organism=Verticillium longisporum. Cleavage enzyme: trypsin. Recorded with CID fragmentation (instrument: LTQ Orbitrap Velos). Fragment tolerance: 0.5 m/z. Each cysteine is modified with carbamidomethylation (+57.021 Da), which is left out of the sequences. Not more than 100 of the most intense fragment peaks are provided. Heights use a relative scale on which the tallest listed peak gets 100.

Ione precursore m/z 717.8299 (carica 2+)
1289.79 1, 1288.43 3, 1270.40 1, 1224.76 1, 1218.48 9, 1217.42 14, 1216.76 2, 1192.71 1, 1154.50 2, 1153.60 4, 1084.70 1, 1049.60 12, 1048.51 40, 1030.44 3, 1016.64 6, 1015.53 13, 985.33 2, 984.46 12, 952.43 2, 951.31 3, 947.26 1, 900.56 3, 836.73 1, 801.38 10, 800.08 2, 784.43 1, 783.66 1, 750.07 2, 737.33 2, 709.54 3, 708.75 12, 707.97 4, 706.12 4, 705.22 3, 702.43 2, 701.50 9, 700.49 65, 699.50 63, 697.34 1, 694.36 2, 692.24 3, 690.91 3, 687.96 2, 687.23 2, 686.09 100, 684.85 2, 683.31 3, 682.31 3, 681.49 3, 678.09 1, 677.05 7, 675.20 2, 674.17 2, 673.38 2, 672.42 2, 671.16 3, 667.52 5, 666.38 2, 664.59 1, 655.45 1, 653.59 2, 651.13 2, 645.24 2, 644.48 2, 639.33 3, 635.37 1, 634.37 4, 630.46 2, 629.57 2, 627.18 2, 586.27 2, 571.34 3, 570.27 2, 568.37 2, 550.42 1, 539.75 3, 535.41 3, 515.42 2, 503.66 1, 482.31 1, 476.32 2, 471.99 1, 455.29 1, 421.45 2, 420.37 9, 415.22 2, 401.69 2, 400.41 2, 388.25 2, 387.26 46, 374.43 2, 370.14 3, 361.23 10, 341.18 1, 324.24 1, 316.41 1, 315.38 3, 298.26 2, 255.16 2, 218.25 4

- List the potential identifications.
  - RDDPM[Oxidation]AVVDSDAK | 99%

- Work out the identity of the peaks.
  218.25 [y2], 420.37 [y4], 535.41 [y5], 634.37 [y6], 1048.51 [y10], 387.26 [b3], 801.38 [b7], 900.56 [b8], 1015.53 [b9], 1217.42 [b11], 370.14 [b3-17], 708.75 [p-18^2], 388.25 [b3+i], 421.45 [y4+i], 635.37 [y6+i], 1016.64 [b9+i], 1049.60 [y10+i], 1218.48 [b11+i]